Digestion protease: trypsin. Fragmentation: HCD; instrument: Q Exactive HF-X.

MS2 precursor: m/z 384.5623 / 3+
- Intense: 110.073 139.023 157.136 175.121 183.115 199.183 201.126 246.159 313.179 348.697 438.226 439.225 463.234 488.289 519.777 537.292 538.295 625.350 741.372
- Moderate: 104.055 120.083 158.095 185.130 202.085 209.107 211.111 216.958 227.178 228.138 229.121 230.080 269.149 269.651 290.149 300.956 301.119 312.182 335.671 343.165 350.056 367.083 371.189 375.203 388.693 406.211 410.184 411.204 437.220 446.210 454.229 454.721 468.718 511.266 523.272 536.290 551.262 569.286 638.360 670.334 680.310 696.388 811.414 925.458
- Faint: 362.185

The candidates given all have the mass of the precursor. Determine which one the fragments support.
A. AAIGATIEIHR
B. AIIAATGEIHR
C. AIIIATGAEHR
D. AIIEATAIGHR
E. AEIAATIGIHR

Pick C, AIIIATGAEHR. Matched b and y ion counts: 2 for A, 3 for B, 8 for C, 3 for D and 2 for E.

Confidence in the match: secure, 99%
Annotated peaks: 110.073 -> imm(H) | 157.136 -> a2 | 158.095 -> y1-NH3 | 175.121 -> y1 | 185.130 -> b2 | 312.182 -> y2 | 335.671 -> y6²⁺ | 362.185 -> y7-H2O²⁺ | 371.189 -> y7²⁺ | 569.286 -> y5 | 670.334 -> y6 | 741.372 -> y7